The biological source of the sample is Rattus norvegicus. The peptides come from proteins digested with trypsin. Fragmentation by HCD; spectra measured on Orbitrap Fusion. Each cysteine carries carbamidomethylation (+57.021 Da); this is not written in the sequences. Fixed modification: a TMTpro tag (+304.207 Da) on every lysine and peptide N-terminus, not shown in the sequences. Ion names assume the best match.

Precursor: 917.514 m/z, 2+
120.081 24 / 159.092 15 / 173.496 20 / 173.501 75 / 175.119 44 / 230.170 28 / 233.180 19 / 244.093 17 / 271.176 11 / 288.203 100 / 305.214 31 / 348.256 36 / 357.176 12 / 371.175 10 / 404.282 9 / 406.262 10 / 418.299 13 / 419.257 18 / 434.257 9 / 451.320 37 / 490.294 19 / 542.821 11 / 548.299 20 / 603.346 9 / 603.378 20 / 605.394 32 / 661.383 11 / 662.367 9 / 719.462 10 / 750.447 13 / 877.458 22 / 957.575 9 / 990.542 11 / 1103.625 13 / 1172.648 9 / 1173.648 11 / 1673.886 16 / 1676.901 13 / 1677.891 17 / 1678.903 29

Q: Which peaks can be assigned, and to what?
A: 175.119 (y1), 288.203 (y2), 603.346 (y5), 957.575 (y8), 1173.648 (y10), 419.257 (b1), 548.299 (b2), 661.383 (b3), 877.458 (b5), 990.542 (b6), 1103.625 (b7), 271.176 (y2-NH3), 305.214 (whole tag)

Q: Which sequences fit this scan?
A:
- NELSELLQLSDIR (confidence 0.99)

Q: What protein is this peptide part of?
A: T-cell activation inhibitor, mitochondrial (Tcaim, P0DKR2), residues 231 to 243.